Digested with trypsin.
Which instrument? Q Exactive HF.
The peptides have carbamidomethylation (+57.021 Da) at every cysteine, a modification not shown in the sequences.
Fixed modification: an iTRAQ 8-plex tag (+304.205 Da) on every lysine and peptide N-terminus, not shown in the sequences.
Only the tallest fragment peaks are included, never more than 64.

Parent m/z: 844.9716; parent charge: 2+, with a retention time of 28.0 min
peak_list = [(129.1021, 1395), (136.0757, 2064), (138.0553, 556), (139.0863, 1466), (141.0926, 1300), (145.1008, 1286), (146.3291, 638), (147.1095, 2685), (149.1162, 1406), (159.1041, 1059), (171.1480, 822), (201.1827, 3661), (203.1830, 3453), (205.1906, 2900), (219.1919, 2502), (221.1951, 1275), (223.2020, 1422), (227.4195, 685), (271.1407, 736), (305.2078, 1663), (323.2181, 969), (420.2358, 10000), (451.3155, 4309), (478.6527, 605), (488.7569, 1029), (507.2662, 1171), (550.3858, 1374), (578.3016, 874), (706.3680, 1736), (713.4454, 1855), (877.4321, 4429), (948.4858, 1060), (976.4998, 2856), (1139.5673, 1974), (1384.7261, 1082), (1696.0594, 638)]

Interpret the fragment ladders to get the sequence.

Precursor neutral mass is 1687.929 Da (m/z 844.9716, charge state 2+).

Reading the y ions from the C-terminus, with water plus a proton (19.018) as the start:
y1 451.3155: +432.2977 = K(+304.21)
y2 550.3858: +99.0703 = V
y3 713.4454: +163.0596 = Y
From the end of the y ladder to the whole peptide (MH+): 975.49 = unidentified residues

Start at 1.007 (a proton) and follow the b series from the N-terminus:
b1 420.2358: +419.2285 = perhaps D, after taking off the terminal +304.21
b2 507.2662: +87.0304 = S
b3 578.3016: +71.0354 = A
b4 706.3680: +128.0664 = Q
b6 877.4321: +171.0641 = a gap that could be G + N
b7 976.4998: +99.0677 = V
b8 1139.5673: +163.0675 = Y
From the last b ion up to MH+ less water: 531.36 = a gap that could be K(+304.21) + V

That gives {419.2285}SAQ{171.0641}VYVK; these steps do not settle the rest.

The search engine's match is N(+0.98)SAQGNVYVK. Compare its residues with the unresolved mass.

(+304.21)-N(+0.98) weighs 419.232, for the gap of 419.2285.
GN weighs 171.064, for the gap of 171.0641.
Peptide mass: 1687.935 Da (calculated).

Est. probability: 99%
Interpreted peaks: 136.0757 [imm. Y]; 271.1407 [internal-GNV]; 420.2358 [b1]; 451.3155 [y1]; 507.2662 [b2]; 550.3858 [y2]; 578.3016 [b3]; 706.3680 [b4]; 713.4454 [y3]; 877.4321 [b6]; 976.4998 [b7]; 1139.5673 [b8]